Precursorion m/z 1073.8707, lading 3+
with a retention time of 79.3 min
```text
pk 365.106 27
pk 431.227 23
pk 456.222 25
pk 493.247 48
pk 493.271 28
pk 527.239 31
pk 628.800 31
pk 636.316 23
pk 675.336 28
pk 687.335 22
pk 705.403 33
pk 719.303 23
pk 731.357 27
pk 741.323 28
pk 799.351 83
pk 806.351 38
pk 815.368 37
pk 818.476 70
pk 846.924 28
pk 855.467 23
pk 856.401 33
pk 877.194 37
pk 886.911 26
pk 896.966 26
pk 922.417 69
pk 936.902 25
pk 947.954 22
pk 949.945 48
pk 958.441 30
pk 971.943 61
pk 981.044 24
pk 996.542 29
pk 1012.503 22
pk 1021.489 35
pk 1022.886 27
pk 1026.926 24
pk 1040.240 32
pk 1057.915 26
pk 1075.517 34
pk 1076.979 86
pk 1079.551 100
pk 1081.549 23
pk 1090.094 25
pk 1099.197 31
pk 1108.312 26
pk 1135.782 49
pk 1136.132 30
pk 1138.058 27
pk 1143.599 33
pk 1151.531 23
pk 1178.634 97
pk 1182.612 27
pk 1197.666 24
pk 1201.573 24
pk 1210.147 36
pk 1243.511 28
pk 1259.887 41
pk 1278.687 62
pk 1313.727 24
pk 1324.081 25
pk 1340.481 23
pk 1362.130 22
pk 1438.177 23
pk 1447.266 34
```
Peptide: FVVAAGENM(ox)HQVADGSVDVVVC(cam)TLVLC(cam)SVK
Conf.: 90%
Not ruled out: none found
Modified residues: oxidation on M9, carbamidomethylation on C22 and carbamidomethylation on C27; Elemental formula: C138H227N37O45S3; Precursor error: +4.0 ppm; Cleavages seen: 8 of 29; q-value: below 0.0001; Organism: Homo sapiens; Measured neutral mass: 3218.590 Da
Explained peaks: 1079.551 -> y9, 1178.634 -> y10, 818.476 -> y7, 922.417 -> b18²⁺, 971.943 -> b19²⁺, 493.247 -> y4, 806.351 -> b16-H2O²⁺, 815.368 -> b16²⁺, 1021.489 -> b20²⁺, 705.403 -> y6, 856.401 -> b17-NH3²⁺, 1201.573 -> b23²⁺

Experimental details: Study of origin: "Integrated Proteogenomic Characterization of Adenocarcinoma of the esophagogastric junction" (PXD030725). Sample species: Homo sapiens. Tissue ground under liquid nitrogen, lysed, TCA precipitated, trypsin digested; phosphopeptides enriched by IMAC; nanoElute reversed-phase gradient, timsTOF Pro in PASEF mode. Conditions of this sample: material: esophagogastric junction tissue. Peptides were generated by digestion with trypsin.